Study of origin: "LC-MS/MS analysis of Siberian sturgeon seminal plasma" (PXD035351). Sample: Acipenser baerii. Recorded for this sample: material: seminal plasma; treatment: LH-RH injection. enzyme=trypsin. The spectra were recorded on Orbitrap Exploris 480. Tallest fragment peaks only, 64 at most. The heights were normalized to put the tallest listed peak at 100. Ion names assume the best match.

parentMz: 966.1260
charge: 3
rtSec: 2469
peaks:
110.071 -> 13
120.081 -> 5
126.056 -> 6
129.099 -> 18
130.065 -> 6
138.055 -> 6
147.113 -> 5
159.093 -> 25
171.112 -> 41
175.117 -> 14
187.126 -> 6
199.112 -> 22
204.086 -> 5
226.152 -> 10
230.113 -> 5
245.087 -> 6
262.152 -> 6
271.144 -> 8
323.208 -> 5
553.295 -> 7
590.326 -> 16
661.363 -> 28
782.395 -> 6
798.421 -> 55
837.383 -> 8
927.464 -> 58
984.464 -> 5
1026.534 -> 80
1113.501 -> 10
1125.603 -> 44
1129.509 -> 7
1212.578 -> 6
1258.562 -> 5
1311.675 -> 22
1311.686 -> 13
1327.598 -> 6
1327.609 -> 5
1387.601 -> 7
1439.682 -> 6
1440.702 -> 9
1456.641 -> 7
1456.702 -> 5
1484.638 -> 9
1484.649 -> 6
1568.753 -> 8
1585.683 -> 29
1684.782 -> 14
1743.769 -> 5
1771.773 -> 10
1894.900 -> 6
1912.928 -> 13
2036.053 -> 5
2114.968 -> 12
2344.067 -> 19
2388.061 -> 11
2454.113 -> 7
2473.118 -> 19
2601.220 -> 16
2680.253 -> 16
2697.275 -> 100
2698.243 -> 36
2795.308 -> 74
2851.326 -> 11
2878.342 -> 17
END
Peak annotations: y1 +R = 175.117; y2 +S = 262.152; y5 +TQV = 590.326; y6 +A = 661.363; y7 +H = 798.421; y8 +E = 927.464; y9 +V = 1026.534; y10 +V = 1125.603; y11 +W = 1311.686; y12 +E = 1440.702; y14 +DE = 1684.782; y16 +EV = 1912.928; y18 +SD = 2114.968; y20 +TQ = 2344.067; y21 +E = 2473.118; y22 +K = 2601.220; y23 +P = 2698.243; y24 +P = 2795.308; b5 = 553.295; b7 +TQ = 782.395; b9 +SD = 984.464; b10 +E = 1113.501; b11 +V = 1212.578; b12 +D = 1327.598; b13 +E = 1456.641; b14 +E = 1585.683; b15 +W = 1771.773; y16-H2O = 1894.900; y23-H2O = 2680.253; a2 = 171.112; a15 = 1743.769; int TQ = 230.113; int PPK = 323.208; immonium H = 110.071; immonium W = 159.093
Possible identities: {"TPPKETQSDEVDEEWVVEHATQVSR": "confident"}
Calculated monoisotopic mass: 2895.3523 Da; Error: +1.3 ppm; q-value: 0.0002; Residues the ladder does not order: T6-Q7, S8-D9, T21-V23